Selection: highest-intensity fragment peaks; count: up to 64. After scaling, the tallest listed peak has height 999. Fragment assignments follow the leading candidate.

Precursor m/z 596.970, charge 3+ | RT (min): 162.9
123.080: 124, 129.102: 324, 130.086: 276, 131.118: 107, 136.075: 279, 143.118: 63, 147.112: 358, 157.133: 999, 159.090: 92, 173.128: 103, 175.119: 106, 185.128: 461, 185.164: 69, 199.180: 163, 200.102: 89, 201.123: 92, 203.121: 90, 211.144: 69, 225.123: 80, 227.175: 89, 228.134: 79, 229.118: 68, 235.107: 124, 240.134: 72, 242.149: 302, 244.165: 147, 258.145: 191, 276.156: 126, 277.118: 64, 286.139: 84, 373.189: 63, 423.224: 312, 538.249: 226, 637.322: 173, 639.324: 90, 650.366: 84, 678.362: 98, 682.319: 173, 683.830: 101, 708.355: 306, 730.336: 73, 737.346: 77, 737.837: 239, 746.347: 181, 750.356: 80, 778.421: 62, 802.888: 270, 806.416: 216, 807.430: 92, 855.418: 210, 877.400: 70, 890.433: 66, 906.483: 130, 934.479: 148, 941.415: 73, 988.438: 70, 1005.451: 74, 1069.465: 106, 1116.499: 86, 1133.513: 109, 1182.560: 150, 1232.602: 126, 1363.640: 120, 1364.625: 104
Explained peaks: -
Candidates: no confident match

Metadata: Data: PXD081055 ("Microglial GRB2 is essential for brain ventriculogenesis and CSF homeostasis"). The analysed material came from Mus musculus. The sample: material: whole brain; genotype: wild type (Grb2 fl/fl control). Digestion of the proteins employed trypsin. Note that the data were acquired on Q Exactive Plus with HCD fragmentation.